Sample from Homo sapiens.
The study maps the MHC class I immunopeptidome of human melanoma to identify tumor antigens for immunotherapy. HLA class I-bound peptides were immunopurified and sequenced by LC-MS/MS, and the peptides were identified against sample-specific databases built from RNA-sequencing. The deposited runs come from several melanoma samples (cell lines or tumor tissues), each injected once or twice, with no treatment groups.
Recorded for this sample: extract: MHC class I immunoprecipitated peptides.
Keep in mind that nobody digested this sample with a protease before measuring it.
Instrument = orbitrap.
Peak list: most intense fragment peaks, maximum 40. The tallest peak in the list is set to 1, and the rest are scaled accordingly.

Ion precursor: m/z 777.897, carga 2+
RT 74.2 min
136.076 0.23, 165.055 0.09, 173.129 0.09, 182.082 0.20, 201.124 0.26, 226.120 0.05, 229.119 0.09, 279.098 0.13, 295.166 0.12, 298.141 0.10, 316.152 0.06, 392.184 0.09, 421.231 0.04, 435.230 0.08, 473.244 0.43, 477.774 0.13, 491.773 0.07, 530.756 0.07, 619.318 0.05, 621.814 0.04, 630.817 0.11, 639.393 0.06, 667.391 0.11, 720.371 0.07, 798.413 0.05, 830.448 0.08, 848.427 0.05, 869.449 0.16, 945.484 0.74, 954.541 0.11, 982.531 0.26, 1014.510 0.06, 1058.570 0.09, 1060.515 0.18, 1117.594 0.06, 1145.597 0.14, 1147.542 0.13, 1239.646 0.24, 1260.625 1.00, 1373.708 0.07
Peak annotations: 182.082: y1; 295.166: y2; 1239.646: y10; 201.124: b2; 316.152: b3; 798.413: b7; 869.449: b8; 435.230: b8^2; 982.531: b9; 491.773: b9^2; 1145.597: b10; 1260.625: b11; 630.817: b11^2; 1373.708: b12; 392.184: y3-H2O; 298.141: b3-H2O; 621.814: b11-H2O^2; 173.129: a2; 954.541: a9; 226.120: int PQ; 229.119: int DI; 279.098: int YD; 667.391: int PQTRAI; 136.076: Y immonium
Putative IDs:
  LSDPQTRAIYDIY, 0.99
Modifications: none; Calculated monoisotopic mass: 1553.7726 Da; Backbone bonds with an ion: 8 of 12; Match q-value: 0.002; Protein: DnaJ homolog subfamily C member 11 (DNAJC11, Q9NVH1)